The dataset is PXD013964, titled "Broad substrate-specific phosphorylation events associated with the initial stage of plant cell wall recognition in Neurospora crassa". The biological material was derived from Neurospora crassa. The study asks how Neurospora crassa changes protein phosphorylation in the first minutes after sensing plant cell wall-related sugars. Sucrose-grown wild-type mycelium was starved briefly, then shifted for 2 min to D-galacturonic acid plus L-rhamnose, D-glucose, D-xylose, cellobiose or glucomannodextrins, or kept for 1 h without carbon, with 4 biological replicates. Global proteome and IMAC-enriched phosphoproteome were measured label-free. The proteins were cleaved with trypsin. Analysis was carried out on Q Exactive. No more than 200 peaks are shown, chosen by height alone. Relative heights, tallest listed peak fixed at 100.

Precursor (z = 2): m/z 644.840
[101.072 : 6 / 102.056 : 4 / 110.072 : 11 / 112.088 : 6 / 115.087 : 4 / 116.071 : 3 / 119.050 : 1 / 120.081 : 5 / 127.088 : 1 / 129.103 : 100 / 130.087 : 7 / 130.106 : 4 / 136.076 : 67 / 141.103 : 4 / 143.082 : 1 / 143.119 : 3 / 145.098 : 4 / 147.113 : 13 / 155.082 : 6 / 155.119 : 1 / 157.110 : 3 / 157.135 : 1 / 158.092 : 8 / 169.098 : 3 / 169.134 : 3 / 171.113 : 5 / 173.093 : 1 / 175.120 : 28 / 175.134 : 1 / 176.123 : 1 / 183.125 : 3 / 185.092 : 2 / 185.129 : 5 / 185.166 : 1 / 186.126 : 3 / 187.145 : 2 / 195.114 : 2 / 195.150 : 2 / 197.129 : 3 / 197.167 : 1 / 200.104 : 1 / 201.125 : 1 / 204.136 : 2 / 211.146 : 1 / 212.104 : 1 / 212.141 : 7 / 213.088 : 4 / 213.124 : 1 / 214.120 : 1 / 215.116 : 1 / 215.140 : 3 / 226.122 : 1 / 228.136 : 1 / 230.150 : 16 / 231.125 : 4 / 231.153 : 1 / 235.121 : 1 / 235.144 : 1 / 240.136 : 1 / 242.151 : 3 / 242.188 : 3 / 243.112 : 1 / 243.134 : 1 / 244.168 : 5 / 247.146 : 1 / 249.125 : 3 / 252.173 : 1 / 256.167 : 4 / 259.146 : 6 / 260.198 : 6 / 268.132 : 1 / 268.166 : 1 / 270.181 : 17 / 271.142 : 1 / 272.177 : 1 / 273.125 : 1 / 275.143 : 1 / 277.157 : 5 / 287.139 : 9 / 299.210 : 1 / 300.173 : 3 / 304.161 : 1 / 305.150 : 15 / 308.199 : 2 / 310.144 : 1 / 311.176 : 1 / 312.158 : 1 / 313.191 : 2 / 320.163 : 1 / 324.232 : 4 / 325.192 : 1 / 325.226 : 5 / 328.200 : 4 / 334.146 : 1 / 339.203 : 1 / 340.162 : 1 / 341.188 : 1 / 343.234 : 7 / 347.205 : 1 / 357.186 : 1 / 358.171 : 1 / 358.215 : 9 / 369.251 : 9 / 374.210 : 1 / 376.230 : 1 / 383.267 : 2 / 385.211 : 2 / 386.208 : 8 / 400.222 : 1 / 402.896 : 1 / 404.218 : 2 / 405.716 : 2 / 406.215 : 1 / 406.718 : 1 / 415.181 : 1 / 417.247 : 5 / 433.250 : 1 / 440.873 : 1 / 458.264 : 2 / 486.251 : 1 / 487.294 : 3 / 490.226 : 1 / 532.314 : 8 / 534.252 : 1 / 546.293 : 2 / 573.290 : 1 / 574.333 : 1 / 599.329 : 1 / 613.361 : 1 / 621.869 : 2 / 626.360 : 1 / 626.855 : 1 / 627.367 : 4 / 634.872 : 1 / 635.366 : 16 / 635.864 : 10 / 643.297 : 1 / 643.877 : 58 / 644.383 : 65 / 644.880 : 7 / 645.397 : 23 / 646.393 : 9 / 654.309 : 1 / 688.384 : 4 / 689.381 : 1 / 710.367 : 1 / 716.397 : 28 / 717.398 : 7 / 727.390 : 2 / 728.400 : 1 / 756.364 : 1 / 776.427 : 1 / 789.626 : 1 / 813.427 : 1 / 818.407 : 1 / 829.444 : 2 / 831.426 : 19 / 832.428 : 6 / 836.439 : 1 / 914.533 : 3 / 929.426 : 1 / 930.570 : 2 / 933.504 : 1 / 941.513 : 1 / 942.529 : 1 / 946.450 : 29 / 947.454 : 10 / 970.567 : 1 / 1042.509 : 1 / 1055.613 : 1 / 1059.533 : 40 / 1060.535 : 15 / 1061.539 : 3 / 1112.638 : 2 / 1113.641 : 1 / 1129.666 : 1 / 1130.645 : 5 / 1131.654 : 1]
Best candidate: TKLDDGLELER (very strong)
Modifications: none; Formula: C54H93N15O21; Calculated monoisotopic mass: 1287.6670 Da; Matched intensity: 28%; Organism: Neurospora crassa; Observed mass: 1287.665 Da
Assigned peaks: 175.120 is y1, 304.161 is y2, 417.247 is y3, 546.293 is y4, 716.397 is y6, 831.426 is y7, 946.450 is y8, 1059.533 is y9, 230.150 is b2, 343.234 is b3, 458.264 is b4, 573.290 is b5, 157.110 is y1-H2O, 158.092 is y1-NH3, 287.139 is y2-NH3, 400.222 is y3-NH3, 813.427 is y7-H2O, 929.426 is y8-NH3, 1042.509 is y9-NH3, 212.141 is b2-H2O, 213.124 is b2-NH3, 325.226 is b3-H2O, 415.181 is int DGLE, 102.056 is E immonium, 112.088 is R-NH3 immonium, 176.123 is y1 iso1, 231.153 is b2 iso1, 717.398 is y6 iso1, 832.428 is y7 iso1, 947.454 is y8 iso1, 1060.535 is y9 iso1, 1061.539 is y9 iso2